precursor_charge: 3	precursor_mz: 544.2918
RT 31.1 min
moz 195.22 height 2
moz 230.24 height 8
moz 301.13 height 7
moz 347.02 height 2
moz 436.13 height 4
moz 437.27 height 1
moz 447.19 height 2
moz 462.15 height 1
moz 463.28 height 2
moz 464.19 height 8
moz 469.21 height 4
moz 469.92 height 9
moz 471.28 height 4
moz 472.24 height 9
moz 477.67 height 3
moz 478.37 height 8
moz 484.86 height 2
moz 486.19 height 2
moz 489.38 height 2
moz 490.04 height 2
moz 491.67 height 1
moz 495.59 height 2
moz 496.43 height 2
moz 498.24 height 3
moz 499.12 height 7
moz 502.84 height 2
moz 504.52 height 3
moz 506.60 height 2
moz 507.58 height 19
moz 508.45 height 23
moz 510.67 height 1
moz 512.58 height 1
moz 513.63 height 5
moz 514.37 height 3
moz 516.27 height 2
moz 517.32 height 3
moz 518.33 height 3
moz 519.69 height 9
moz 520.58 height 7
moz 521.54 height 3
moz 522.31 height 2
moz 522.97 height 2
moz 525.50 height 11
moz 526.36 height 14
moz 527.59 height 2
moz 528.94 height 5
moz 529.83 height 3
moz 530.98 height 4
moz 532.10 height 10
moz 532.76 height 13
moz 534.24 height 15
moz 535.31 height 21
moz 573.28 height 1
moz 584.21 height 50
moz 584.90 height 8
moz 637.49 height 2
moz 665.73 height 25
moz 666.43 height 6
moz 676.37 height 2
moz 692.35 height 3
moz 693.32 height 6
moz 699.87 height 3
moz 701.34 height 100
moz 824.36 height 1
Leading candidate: TQAYPDQK(+6)PGTSGLR(+6)
Conf.: secure
Precursor error: +1.4 ppm
Matched intensity: 45%
Bonds covered: 5 of 14
Stretches of unproven order: T1-Q2, P5-D6, Q7-K8, P9-R15
Peak assignments:
- 693.32: y7
- 478.37: y9^2+ +QK(+6)
- 584.21: y11^2+ +PD
- 665.73: y12^2+ +Y
- 701.34: y13^2+ +A
- 230.24: b2 +TQ
- 301.13: b3 +A
- 464.19: b4 +Y
- 469.92: b8^2+

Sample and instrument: Taxon: Mus musculus. Peptides were generated by digestion with trypsin. Run on LTQ Orbitrap. Fragment masses are of low resolution, good to about 0.5 m/z.